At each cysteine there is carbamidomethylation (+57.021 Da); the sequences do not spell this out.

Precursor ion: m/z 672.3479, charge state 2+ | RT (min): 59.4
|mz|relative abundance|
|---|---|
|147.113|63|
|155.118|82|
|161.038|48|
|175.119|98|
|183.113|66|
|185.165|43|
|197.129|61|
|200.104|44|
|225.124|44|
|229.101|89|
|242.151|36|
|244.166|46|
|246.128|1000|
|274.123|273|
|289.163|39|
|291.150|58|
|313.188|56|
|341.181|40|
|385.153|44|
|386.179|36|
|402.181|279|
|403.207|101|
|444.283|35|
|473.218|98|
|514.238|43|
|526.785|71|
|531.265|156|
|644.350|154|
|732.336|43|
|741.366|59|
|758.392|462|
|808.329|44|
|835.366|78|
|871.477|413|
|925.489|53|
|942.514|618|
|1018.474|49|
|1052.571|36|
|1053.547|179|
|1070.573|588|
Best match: CLQALNLQNNR
Confidence in the match: almost certain
Modified residues: only the fixed ones; Chemical formula: C54H94N20O18S; Precursor error: +2.7 ppm; Bonds covered: 9 of 10; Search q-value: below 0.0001; Organism: Bombyx mori; Order not shown by the fragments: C1-L2
Interpreted peaks: y1 at 175.119 | int QA at 200.104 | int LQ at 242.151 | a2 at 246.128 | b2 at 274.123 | y2 at 289.163 | int LQA at 313.188 | b3-NH3 at 385.153 | y3-NH3 at 386.179 | b3 at 402.181 | y3 at 403.207 | b4 at 473.218 | y4-NH3 at 514.238 | y4 at 531.265 | y5 at 644.350 | y6-NH3 at 741.366 | y6 at 758.392 | y7 at 871.477 | y8-NH3 at 925.489 | y8 at 942.514 | y9-NH3 at 1053.547 | y9 at 1070.573

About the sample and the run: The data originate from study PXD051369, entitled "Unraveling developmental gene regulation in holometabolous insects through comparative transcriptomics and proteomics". The sample was taken from Bombyx mori. Sample conditions: material: whole animal; time: pupa, day 3 post-pupation; stage: pupa. The protease used was trypsin. Peptides were fragmented with HCD and the spectra were recorded on Orbitrap Exploris 480.